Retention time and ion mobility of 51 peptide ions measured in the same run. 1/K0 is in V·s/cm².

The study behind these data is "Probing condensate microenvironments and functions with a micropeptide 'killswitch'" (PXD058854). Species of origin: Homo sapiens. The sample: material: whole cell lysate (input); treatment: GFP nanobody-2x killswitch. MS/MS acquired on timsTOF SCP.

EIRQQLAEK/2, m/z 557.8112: 12.6 min, 1/K0 0.888
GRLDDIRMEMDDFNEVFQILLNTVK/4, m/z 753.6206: 64.2 min, 1/K0 0.982
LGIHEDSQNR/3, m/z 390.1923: 12.4 min, 1/K0 0.701
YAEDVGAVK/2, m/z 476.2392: 15.8 min, 1/K0 0.800
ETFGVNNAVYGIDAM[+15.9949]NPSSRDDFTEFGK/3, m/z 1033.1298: 47.4 min, 1/K0 1.048
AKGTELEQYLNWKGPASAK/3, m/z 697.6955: 43.1 min, 1/K0 0.912
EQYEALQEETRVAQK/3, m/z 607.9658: 22.8 min, 1/K0 0.888
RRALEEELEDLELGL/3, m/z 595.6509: 50.1 min, 1/K0 0.768
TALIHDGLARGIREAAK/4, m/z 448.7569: 25.1 min, 1/K0 0.727
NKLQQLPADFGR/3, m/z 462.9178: 28.2 min, 1/K0 0.769
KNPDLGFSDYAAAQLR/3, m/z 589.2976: 36.0 min, 1/K0 0.888
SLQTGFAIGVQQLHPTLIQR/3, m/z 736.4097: 45.8 min, 1/K0 0.979
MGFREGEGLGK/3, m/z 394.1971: 20.1 min, 1/K0 0.695
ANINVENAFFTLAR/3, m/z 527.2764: 51.9 min, 1/K0 0.799
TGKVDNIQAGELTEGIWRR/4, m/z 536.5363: 35.8 min, 1/K0 0.837
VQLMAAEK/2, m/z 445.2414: 19.7 min, 1/K0 0.796
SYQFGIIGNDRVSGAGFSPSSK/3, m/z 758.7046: 38.8 min, 1/K0 0.911
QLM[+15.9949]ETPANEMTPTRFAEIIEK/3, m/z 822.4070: 44.6 min, 1/K0 0.958
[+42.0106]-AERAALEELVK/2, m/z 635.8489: 40.4 min, 1/K0 0.935
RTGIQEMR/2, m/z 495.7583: 12.3 min, 1/K0 0.832
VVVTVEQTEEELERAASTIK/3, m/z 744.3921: 51.2 min, 1/K0 0.993
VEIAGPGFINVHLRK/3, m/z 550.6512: 36.6 min, 1/K0 0.847
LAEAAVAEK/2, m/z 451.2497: 14.4 min, 1/K0 0.785
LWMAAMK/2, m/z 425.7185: 32.9 min, 1/K0 0.759
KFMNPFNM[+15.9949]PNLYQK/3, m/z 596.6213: 44.3 min, 1/K0 0.835
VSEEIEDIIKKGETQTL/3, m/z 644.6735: 43.1 min, 1/K0 0.830
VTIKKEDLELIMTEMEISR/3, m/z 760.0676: 48.5 min, 1/K0 0.932
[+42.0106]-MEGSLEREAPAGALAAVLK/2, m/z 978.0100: 52.4 min, 1/K0 1.250
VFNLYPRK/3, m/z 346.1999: 25.8 min, 1/K0 0.683
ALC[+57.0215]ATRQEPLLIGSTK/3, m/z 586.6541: 30.5 min, 1/K0 0.868
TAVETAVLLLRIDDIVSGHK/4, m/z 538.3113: 57.4 min, 1/K0 0.763
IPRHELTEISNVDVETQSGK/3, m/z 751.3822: 27.1 min, 1/K0 0.909
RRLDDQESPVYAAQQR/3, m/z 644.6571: 16.9 min, 1/K0 0.839
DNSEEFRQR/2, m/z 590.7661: 11.6 min, 1/K0 0.888
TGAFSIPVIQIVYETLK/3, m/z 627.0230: 64.1 min, 1/K0 0.860
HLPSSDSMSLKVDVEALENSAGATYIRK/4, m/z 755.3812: 43.8 min, 1/K0 1.000
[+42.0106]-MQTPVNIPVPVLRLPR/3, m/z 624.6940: 58.3 min, 1/K0 0.896
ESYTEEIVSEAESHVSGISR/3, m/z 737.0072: 46.1 min, 1/K0 0.963
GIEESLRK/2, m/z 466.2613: 14.8 min, 1/K0 0.803
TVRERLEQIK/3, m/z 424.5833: 15.6 min, 1/K0 0.723
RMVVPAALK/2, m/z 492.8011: 24.3 min, 1/K0 0.930
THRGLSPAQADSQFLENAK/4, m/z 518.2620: 26.1 min, 1/K0 0.841
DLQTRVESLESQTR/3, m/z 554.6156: 30.5 min, 1/K0 0.840
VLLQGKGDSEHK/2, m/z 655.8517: 11.6 min, 1/K0 1.015
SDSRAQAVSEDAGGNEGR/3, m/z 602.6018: 11.6 min, 1/K0 0.833
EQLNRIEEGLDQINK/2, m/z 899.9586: 33.0 min, 1/K0 1.095
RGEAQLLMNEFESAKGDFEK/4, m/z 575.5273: 43.5 min, 1/K0 0.891
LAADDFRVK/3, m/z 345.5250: 23.2 min, 1/K0 0.689
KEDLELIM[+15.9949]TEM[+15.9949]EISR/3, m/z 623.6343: 47.6 min, 1/K0 0.832
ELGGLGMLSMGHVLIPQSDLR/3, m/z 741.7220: 54.1 min, 1/K0 0.948
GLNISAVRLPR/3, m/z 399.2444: 35.3 min, 1/K0 0.756